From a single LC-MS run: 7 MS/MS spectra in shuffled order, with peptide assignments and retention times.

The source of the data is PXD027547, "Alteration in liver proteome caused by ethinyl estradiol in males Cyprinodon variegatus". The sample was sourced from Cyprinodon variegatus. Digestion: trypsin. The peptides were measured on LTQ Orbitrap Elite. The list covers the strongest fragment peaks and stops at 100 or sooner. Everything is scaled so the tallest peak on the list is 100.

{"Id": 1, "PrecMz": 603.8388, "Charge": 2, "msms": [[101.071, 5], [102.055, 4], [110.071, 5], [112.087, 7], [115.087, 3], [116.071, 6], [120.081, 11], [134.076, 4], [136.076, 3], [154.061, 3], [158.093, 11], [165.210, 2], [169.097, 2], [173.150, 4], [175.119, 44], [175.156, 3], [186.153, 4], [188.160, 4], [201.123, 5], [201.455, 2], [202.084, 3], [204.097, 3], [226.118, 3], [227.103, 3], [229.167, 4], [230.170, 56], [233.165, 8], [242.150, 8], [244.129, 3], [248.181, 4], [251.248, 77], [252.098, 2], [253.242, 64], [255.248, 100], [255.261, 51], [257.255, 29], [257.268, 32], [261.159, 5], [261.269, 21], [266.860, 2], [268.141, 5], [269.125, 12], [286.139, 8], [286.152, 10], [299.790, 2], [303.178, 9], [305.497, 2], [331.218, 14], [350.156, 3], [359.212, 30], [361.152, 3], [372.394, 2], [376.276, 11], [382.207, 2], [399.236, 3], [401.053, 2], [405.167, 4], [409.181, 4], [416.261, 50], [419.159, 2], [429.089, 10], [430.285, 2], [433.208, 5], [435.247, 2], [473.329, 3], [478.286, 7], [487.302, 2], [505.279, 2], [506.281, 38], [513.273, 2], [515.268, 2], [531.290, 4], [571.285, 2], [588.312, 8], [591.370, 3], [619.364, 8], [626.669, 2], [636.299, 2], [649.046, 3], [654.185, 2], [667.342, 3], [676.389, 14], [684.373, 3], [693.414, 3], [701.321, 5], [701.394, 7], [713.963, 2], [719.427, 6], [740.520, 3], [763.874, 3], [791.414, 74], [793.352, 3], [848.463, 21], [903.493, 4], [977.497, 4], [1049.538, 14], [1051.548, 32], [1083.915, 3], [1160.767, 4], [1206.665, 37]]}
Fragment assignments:
y1 +R	175.119
y2 +Q	303.178
y3 +L	416.261
y4 +D	531.290
y5 +G	588.312
y6 +L	701.394
y7 +F	848.463
b1 +(tmt)-E	359.212
b2 +F	506.281
b3 +L	619.364
b4 +G	676.389
b5 +D	791.414
y1-NH3	158.093
y2-NH3	286.152
y3-NH3	399.236
y4-H2O	513.273
y5-NH3	571.285
y6-NH3	684.373
a1	331.218
a2	478.286
a3	591.370
p	1206.665
internal-LGD	286.139
internal-FLGD	433.208
imm. Q	101.071
imm. E	102.055
imm. R-NH3	112.087
imm. F	120.081
tag ion	230.170
Proposed sequence: (tmt)-EFLGDLQR (prob. 0.99)
Eluted at 107.6 min

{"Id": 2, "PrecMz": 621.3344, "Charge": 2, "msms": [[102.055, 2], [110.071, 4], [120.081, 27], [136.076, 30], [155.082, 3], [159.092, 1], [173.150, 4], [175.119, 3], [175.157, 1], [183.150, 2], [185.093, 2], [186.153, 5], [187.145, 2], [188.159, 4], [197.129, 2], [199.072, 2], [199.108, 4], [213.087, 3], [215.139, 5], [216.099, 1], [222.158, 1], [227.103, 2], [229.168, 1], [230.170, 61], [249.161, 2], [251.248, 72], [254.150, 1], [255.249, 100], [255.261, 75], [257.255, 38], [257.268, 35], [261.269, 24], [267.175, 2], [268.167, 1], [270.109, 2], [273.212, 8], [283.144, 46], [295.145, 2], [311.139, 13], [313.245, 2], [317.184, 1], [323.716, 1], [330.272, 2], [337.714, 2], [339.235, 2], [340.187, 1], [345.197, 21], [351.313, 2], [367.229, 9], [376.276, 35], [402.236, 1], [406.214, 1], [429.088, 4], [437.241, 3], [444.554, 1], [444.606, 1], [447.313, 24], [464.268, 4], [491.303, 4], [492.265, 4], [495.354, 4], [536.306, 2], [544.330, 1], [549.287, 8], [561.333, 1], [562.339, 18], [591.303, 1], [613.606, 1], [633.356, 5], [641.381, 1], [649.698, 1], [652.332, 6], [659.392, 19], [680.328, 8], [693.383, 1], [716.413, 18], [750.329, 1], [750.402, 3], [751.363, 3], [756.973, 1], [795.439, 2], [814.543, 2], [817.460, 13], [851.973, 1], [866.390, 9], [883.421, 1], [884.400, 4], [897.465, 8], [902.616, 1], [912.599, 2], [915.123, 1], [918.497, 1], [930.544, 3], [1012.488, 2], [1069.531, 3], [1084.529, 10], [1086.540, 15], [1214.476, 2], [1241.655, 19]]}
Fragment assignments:
y1 +K(tmt)	376.276
y2 +D	491.303
y3 +A	562.339
y4 +M	693.383
y5 +G	750.402
y6 +F	897.465
b1 +(tmt)-D	345.197
b2 +F	492.265
b3 +G	549.287
b4 +M	680.328
b5 +A	751.363
b6 +D	866.390
y3-H2O	544.330
a2	464.268
a4	652.332
p	1241.655
imm. F	120.081
tag ion	230.170
Proposed sequence: (tmt)-DFGMADK(tmt) (prob. 0.99)
Eluted at 93.5 min

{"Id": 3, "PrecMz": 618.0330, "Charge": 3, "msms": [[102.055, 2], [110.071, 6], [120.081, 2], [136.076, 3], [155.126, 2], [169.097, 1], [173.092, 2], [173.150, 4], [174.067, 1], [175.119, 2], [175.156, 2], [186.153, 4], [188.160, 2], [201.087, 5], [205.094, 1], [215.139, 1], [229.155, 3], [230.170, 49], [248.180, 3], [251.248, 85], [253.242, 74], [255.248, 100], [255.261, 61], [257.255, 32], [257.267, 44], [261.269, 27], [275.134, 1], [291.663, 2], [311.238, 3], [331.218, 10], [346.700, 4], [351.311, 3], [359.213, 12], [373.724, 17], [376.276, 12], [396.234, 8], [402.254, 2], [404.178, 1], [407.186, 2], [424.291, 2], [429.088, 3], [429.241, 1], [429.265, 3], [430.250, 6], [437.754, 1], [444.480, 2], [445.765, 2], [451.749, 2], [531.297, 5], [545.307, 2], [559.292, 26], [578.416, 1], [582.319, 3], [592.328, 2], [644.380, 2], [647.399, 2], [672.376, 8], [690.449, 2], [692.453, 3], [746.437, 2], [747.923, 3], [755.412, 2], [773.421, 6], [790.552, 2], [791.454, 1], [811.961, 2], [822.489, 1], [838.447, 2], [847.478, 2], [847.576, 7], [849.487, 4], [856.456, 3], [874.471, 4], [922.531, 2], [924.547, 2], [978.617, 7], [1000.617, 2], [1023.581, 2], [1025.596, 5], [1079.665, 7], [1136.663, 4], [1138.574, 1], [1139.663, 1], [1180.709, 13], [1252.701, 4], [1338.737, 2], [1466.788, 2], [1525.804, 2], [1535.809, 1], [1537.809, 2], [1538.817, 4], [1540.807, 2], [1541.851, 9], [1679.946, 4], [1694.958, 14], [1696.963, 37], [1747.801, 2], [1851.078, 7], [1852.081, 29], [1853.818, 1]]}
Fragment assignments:
y1 +K(tmt)	376.276
y3 +GK(tmt)	790.552
y4 +G	847.576
y4^2	424.291
y5 +M	978.617
y6 +T	1079.665
y7 +T	1180.709
y8^2 +I	647.399
b1 +(tmt)-E	359.213
b2 +A	430.250
b3 +E	559.292
b4 +I	672.376
b5 +T	773.421
b6 +T	874.471
b5-H2O	755.412
b6-H2O	856.456
a1	331.218
a2	402.254
a3	531.297
a4	644.380
p	1852.081
imm. E	102.055
tag ion	230.170
Proposed sequence: (tmt)-EAEITTMGGK(tmt)K(tmt) (prob. 0.99)
Eluted at 80.4 min

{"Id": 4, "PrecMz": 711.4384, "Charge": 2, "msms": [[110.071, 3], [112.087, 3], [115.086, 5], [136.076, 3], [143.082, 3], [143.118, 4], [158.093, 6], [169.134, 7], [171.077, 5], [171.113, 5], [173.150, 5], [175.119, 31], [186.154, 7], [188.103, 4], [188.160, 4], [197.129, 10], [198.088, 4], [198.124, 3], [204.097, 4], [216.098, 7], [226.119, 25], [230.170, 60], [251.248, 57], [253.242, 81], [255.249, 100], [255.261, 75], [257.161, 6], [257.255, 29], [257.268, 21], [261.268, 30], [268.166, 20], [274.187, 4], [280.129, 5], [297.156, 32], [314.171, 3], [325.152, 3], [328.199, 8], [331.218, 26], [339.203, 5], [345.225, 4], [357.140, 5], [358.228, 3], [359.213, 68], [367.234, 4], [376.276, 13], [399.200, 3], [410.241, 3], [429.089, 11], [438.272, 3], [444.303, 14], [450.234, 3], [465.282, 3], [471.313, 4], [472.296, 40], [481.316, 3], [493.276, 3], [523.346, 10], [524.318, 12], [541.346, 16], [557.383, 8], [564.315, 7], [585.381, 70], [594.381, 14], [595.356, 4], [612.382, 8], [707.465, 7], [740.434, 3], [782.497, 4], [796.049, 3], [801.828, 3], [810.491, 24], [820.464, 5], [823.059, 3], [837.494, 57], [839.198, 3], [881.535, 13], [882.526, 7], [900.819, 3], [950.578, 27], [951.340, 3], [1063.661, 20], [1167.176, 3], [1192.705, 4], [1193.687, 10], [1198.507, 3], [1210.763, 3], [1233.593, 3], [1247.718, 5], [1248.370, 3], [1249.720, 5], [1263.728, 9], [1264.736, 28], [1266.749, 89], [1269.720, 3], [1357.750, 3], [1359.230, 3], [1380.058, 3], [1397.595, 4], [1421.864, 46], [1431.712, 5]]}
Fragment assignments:
y1 +R	175.119
y2 +V	274.187
y3 +A	345.225
y5 +PV	541.346
y6 +A	612.382
y7 +Q	740.434
y8 +P	837.494
y9 +L	950.578
y10 +I	1063.661
b1 +(tmt)-E	359.213
b2 +I	472.296
b3 +L	585.381
b5 +PQ	810.491
b6 +A	881.535
y1-NH3	158.093
y2-NH3	257.161
y3-NH3	328.199
y5-NH3	524.318
y6-NH3	595.356
y8-NH3	820.464
a1	331.218
a2	444.303
a3	557.383
a5	782.497
p	1421.864
internal-APV	268.166
internal-PQA	297.156
internal-LPQ	339.203
internal-PVAV	367.234
internal-LPQA	410.241
internal-PQAPV	493.276
internal-PQAPVA	564.315
imm. R-NH3	112.087
tag ion	230.170
Proposed sequence: (tmt)-EILPQAPVAVR (prob. 0.99)
Eluted at 109.6 min

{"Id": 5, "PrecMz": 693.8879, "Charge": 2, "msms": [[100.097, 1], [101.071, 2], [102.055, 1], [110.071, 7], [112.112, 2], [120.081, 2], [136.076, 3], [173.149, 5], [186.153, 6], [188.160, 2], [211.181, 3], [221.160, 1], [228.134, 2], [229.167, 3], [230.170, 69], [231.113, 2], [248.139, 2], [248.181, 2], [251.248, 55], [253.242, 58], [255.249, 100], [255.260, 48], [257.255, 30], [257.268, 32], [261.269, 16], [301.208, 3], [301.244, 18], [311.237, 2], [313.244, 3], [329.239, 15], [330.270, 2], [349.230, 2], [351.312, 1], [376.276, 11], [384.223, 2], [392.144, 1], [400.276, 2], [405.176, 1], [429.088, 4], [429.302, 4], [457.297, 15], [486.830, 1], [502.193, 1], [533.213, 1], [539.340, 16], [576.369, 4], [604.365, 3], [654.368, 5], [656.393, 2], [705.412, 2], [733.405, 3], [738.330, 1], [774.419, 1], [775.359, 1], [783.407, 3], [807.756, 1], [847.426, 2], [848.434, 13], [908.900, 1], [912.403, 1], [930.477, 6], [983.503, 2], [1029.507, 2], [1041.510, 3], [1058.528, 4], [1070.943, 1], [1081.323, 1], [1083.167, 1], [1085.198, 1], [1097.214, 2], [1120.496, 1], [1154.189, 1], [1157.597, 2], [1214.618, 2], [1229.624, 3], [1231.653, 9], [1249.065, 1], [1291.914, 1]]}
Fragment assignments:
y1 +K(tmt)	376.276
y2 +Y	539.340
y3 +D	654.368
y4 +E	783.407
y5 +F	930.477
y6 +Q	1058.528
b1 +(tmt)-V	329.239
b2 +Q	457.297
b3 +F	604.365
b4 +E	733.405
b5 +D	848.434
y6-NH3	1041.510
a1	301.244
a2	429.302
a3	576.369
a4	705.412
imm. Q	101.071
imm. E	102.055
imm. F	120.081
imm. Y	136.076
tag ion	230.170
Proposed sequence: (tmt)-VQFEDYK(tmt) (prob. 0.99)
Eluted at 102.2 min

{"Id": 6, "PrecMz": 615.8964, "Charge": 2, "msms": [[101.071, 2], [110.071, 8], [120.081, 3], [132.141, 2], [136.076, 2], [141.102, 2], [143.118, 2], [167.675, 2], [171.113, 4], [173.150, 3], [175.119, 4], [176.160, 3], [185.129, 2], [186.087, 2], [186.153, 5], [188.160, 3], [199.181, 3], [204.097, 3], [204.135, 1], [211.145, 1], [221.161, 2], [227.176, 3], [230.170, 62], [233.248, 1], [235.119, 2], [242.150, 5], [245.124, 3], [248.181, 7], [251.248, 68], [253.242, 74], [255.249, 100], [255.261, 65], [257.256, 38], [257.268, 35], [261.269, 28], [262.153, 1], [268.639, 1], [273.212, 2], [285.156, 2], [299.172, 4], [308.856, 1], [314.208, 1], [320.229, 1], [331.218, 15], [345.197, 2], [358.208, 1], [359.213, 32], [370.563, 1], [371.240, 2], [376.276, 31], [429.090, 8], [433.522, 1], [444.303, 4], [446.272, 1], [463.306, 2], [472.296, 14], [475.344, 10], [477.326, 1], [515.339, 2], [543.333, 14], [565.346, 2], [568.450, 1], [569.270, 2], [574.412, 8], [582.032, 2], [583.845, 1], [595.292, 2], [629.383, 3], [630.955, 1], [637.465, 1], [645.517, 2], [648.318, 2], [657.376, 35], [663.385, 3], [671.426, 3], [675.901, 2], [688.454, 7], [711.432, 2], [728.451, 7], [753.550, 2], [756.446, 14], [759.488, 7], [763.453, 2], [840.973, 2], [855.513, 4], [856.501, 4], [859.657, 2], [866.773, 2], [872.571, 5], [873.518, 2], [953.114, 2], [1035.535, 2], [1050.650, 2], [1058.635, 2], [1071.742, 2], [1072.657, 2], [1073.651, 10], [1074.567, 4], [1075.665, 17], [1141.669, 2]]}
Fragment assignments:
y1 +K(tmt)	376.276
y2 +V	475.344
y3 +V	574.412
y4 +N	688.454
y5 +A	759.488
y6 +L	872.571
b1 +(tmt)-E	359.213
b2 +L	472.296
b3 +A	543.333
b4 +N	657.376
b5 +V	756.446
b6 +V	855.513
y4-NH3	671.426
a1	331.218
a2	444.303
a3	515.339
a4	629.383
a5	728.451
internal-ANV	285.156
internal-LAN	299.172
tag ion	230.170
Proposed sequence: (tmt)-ELANVVK(tmt) (prob. 0.99)
Eluted at 90.9 min

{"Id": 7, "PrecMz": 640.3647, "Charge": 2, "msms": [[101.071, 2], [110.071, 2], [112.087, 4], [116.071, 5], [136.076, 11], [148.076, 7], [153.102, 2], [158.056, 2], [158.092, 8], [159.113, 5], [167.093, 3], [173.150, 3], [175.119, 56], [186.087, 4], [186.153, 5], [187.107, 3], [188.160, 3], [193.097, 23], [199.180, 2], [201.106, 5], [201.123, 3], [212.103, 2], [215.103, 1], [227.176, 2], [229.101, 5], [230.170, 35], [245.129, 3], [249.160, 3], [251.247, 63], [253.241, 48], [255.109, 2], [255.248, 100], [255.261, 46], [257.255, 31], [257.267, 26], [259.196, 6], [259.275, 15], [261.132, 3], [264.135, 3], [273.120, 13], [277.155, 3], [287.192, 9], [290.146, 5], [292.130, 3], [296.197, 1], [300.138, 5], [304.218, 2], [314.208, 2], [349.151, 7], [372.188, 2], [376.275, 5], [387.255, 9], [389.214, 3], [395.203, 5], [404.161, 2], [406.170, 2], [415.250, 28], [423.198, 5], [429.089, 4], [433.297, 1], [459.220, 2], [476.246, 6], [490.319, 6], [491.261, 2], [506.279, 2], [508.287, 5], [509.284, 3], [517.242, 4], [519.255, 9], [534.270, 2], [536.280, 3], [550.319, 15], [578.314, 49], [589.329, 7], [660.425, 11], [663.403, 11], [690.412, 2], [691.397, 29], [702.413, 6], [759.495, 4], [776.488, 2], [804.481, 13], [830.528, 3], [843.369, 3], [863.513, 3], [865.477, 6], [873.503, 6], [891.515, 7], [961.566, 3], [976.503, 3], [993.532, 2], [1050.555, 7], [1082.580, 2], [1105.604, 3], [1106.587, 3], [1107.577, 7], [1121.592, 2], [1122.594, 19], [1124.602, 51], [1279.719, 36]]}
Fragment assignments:
y1 +R	175.119
y2 +D	290.146
y3 +V	389.214
y4 +S	476.246
y5 +L	589.329
y6 +I	702.413
y7 +Y	865.477
y8 +Q	993.532
b1 +(tmt)-G	287.192
b2 +Q	415.250
b3 +Y	578.314
b4 +I	691.397
b5 +L	804.481
b6 +S	891.515
b8 +VD	1105.604
y1-NH3	158.092
y2-NH3	273.120
y3-NH3	372.188
y4-NH3	459.220
y8-NH3	976.503
b6-H2O	873.503
a1	259.196
a2	387.255
a3	550.319
a4	663.403
a5	776.488
a6	863.513
p	1279.719
internal-ILS-H2O	296.197
internal-ILS	314.208
imm. Q	101.071
imm. R-NH3	112.087
imm. Y	136.076
tag ion	230.170
Proposed sequence: (tmt)-GQYILSVDR (prob. 0.99)
Eluted at 96.3 min